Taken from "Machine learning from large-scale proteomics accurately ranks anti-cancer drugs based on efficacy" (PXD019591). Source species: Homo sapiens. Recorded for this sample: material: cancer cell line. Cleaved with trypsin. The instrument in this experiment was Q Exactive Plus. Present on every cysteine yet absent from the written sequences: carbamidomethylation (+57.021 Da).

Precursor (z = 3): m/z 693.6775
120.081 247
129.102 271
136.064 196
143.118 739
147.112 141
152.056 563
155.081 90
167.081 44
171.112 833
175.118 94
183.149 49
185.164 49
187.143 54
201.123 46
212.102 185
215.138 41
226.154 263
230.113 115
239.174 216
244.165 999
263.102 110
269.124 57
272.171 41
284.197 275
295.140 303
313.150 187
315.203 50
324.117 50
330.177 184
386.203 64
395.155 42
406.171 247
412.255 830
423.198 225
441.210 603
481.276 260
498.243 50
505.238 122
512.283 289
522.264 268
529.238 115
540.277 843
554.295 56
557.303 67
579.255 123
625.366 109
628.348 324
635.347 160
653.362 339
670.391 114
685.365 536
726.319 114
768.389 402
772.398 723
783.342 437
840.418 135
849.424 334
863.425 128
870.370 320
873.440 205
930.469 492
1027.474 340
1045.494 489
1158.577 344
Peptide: GLLPGGTQVLDGTSGFS[+79.9663]PAPK - almost certain, 99%
Mods: phosphorylation on S17; Chemical formula: C89H144N23O32P; Bonds covered: 10 of 20; Protein match: Cyclin-L2 (CCNL2, Q96S94); Residues: 314-334; Species: Homo sapiens; Measured neutral mass: 2078.011 Da
Assigned peaks:
| m/z | ion |
|---|---|
| 120.081 | F immonium |
| 129.102 | y1-18 |
| 143.118 | a2 |
| 147.112 | y1 |
| 155.081 | int. PG |
| 171.112 | b2 |
| 212.102 | int. PGG |
| 226.154 | y2-18 |
| 230.113 | int. TQ |
| 244.165 | y2 |
| 284.197 | b3 |
| 313.150 | int. PGGT |
| 315.203 | y3 |
| 386.203 | int. GTQV |
| 412.255 | y4 |
| 441.210 | int. PGGTQ |
| 481.276 | y5-98 |
| 540.277 | int. PGGTQV |
| 579.255 | y5 |
| 628.348 | y6-98 |
| 685.365 | y7-98 |
| 726.319 | y6 |
| 772.398 | y8-98 |
| 783.342 | y7 |
| 849.424 | y18-98^2 |
| 870.370 | y8 |
| 873.440 | y9-98 |
| 930.469 | y10-98 |
| 1045.494 | y11-98 |
| 1158.577 | y12-98 |